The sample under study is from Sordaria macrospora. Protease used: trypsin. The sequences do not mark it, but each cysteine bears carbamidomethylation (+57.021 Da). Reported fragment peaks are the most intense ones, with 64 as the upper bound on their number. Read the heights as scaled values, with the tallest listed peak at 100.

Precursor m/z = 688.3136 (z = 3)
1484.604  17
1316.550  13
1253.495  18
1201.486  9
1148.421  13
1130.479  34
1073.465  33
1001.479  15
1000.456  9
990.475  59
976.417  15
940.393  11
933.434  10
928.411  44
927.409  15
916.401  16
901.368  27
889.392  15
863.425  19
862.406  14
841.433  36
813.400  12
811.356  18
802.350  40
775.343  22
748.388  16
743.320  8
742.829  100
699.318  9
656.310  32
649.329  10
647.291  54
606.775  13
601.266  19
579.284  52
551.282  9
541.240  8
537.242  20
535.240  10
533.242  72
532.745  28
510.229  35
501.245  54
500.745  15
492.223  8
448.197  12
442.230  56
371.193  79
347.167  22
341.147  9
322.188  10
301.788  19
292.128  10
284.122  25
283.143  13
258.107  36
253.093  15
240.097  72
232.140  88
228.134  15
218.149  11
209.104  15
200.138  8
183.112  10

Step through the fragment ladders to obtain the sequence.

For the precursor at m/z 688.3136 in charge state 3+, the neutral mass is 2061.919 Da.

Beginning at water plus a proton (19.018), read the y ions from the C-terminus:
y2 232.140: +213.122 = maybe G + R, or N + V; order not shown
y3 347.167: +115.027 = D
y4 510.229: +163.062 = Y
y5 647.291: +137.062 = H
y6 775.343: +128.052 = Q
y7 889.392: +114.049 = N
y8 976.417: +87.025 = S
y9 1073.465: +97.048 = P
y10 1130.479: +57.014 = G
y(n) 1316.550: +186.071 = maybe W, or A + D, or E + G; order not shown
Mass difference, last y ion to MH+: 746.38 = a gap of unknown composition

b series | from N-terminus | start H+ (1.007):
b2 258.107: +257.100 = maybe A + W, or C(+57.02) + P, or E + Q; order not shown
b3 371.193: +113.086 = L/I
b4 442.230: +71.037 = A
b5 579.284: +137.054 = H
b(n) 862.406: +283.122 = maybe P + W; order not shown
b(n) 933.434: +71.028 = A
b(n) 990.475: +57.041 = G

From b 579.284, y 1316.550 and the neutral mass: 168.10 = maybe A + P; order not shown
From b 862.406, y 1316.550 and the neutral mass: 115.02 = D

That gives {257.100}LAH{168.10}DAGPSNQHYD{213.122}; these steps do not settle the rest. Mass does not tell L from I, so L stands for either.

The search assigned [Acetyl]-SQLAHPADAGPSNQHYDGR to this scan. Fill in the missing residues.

[Acetyl]-SQ accounts for the 257.100 gap (calc. 257.101).
PA accounts for the 168.10 gap (calc. 168.090).
GR accounts for the 213.122 gap (calc. 213.123).
Total: 2061.925 Da calculated, 2061.919 Da from the precursor.

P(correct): 0.99
Matched peaks: internal-AH (209.10), y2 (232.14), b2-H2O (240.10), b2 (258.11), internal-PAD (284.12), internal-LAH (322.19), internal-DAGP (341.15), y3 (347.17), b3 (371.19), b4 (442.23), y4-H2O (492.22), y4 (510.23), y9²⁺ (537.24), b5 (579.28), y11²⁺ (601.27), y5 (647.29), y14²⁺ (742.83), y6 (775.34), y15-H2O²⁺ (802.35), y15²⁺ (811.36), b8 (862.41), y7 (889.39), b17²⁺ (916.40), b9 (933.43), y8 (976.42), b10 (990.48), y9 (1073.47), y10 (1130.48), y12 (1316.55)